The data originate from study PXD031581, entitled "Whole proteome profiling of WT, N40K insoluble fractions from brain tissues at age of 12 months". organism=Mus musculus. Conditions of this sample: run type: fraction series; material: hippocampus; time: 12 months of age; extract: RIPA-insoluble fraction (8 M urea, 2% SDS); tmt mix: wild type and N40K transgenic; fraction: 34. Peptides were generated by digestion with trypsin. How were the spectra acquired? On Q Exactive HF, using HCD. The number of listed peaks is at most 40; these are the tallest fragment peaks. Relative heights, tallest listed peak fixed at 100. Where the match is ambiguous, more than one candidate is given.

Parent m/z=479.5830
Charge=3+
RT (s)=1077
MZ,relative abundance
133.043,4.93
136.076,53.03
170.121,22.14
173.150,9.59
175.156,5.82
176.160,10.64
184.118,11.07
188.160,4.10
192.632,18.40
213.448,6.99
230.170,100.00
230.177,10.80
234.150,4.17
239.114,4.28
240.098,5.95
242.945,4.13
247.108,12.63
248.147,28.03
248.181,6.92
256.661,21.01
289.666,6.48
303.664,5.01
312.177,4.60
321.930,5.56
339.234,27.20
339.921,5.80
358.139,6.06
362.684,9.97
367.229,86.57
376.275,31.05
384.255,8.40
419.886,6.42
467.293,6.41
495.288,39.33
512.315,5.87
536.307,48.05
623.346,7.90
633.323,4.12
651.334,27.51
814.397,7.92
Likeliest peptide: (+229.16)-HQQYDC(+57.02)K(+229.16)
Certainty: confident, 99%
Runners-up: -
Modified residues: a TMT 6/10/11-plex tag on the N-terminus, carbamidomethylation on C6 and a TMT 6/10/11-plex tag on K7
Monoisotopic mass: 1435.7284 Da
Mass error: -0.8 ppm
Cleavages seen: 6 of 6
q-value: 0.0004
Protein's organism: Mus musculus
Measured neutral mass: 1435.727 Da
Peak annotations:
imm(C(cam))	133.043
imm(Y)	136.076
b1²⁺	184.118
whole tag	230.170
b2²⁺	248.147
b3-NH3²⁺	303.664
b3²⁺	312.177
a1	339.234
b1	367.229
y1	376.275
a2	467.293
b2	495.288
y2	536.307
b3	623.346
y3-H2O	633.323
y3	651.334
y4	814.397